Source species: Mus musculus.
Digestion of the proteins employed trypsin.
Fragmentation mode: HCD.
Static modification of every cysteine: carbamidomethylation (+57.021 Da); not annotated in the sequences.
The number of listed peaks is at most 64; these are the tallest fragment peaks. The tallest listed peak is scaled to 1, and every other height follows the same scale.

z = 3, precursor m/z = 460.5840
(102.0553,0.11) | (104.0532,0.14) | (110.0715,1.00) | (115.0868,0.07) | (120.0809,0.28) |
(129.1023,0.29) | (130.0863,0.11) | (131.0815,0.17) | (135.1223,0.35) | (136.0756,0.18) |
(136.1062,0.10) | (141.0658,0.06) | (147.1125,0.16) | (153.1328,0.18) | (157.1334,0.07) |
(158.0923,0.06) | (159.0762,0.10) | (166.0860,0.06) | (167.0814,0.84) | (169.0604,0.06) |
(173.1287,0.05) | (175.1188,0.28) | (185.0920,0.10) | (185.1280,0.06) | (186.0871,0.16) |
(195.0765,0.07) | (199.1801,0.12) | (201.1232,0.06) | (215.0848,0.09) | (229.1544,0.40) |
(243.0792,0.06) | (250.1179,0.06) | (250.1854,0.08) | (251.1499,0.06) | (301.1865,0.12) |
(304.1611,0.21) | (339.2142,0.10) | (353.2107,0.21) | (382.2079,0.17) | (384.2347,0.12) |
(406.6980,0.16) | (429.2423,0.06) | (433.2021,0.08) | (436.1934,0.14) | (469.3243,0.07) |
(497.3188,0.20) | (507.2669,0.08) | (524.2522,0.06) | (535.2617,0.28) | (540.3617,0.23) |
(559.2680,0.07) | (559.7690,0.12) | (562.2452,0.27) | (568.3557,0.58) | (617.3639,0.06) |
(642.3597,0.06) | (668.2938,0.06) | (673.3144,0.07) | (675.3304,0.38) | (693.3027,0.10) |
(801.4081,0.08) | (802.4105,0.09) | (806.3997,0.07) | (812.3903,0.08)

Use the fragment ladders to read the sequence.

The 3+ precursor at m/z 460.5840 corresponds to a neutral mass of 1378.730 Da.

The y ladder begins at 19.018 (water plus a proton) and is read from the C-terminus:
y1 175.1188: +156.1010 = R
y2 304.1611: +129.0423 = E
y3 433.2021: +129.0410 = E
y4 562.2452: +129.0431 = E
y5 675.3304: +113.0852 = L/I
y6 812.3903: +137.0599 = H
MH+ - last y ion: 567.35 = an open gap

From the N-terminus, the b series, with one proton (1.007) as its origin:
b? 384.2347: +383.2274 = an open gap
b? 497.3188: +113.0841 = L/I
b? 568.3557: +71.0369 = A

That gives [383.2274]LAHLEEER; these steps do not settle the rest. Mass does not tell L from I, so L stands for either.

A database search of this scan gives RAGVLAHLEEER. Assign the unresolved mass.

383.2274: RAGV, 383.228 by calculation
Peptide mass: 1378.732 Da (calculated).

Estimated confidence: 99%
Identified fragments: 175.12 y1 | 304.16 y2 | 433.20 y3 | 562.25 y4 | 675.33 y5 | 812.39 y6 | 406.70 y6(2+) | 384.23 b4 | 497.32 b5 | 568.36 b6 | 353.21 b7(2+) | 158.09 y1-17 | 469.32 a5 | 540.36 a6 | 102.06 imm. E | 110.07 imm. H